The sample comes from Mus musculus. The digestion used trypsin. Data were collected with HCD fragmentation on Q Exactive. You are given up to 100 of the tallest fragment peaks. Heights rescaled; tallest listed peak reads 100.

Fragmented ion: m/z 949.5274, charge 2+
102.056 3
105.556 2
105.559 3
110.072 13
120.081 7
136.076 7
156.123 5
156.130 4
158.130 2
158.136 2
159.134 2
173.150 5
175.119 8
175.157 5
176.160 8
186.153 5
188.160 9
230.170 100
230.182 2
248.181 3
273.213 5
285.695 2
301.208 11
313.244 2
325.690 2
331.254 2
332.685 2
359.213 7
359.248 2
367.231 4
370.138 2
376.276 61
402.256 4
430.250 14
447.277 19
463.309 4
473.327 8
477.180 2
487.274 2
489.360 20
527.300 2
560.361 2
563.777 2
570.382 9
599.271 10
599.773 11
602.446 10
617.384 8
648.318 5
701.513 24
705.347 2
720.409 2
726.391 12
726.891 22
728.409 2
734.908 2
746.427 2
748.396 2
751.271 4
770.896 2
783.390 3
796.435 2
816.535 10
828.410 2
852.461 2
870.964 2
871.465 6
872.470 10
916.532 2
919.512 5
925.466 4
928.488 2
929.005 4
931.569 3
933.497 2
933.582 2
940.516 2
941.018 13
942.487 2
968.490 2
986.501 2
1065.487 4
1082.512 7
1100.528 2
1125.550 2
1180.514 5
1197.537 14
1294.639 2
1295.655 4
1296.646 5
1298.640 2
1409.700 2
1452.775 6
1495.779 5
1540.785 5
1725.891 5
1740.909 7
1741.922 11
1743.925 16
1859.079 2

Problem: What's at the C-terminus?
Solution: That is lysine (K).

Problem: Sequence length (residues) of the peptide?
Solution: Residues: 11.

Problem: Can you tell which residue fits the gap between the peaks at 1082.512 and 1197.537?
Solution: The two peaks differ by 115.025; this matches aspartate (D), residue mass 115.027.

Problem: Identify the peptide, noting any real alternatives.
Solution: (+229.16)-AEW(+31.99)YRDDVLLK(+229.16) - 0.90

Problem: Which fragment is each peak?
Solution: 230.170 (whole tag), 376.276 (y1), 701.513 (y4), 489.360 (y2), 1197.537 (b7), 430.250 (b2), 941.018 (parent-NH3++), 726.391 (y9-NH3++), 301.208 (b1), 599.773 (b7++ iso1), 599.271 (b7++), 602.446 (y3), 816.535 (y5), 136.076 (imm(Y)), 1082.512 (b6), 1180.514 (b7-NH3), 648.318 (b3), 273.213 (a1), 402.256 (a2), 1065.487 (b6-NH3), 931.569 (y6), 102.056 (imm(E)), 1409.700 (b9), 940.516 (parent-H2O++), 705.347 (b9++), 734.908 (y9++), 359.248 (y1-NH3)

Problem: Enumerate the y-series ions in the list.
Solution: y1, y2, y3, y4, y5, y6 and y9.

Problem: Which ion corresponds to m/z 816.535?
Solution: Peak m/z 816.535 -> y5: the last 5 residues (DVLLK), charge 1+.

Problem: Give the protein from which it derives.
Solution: Myomesin 2 (Myom2, Q14BI5), residues 314 to 324.

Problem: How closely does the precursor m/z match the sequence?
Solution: The error is +2.7 ppm, given a calculated m/z of 949.5248.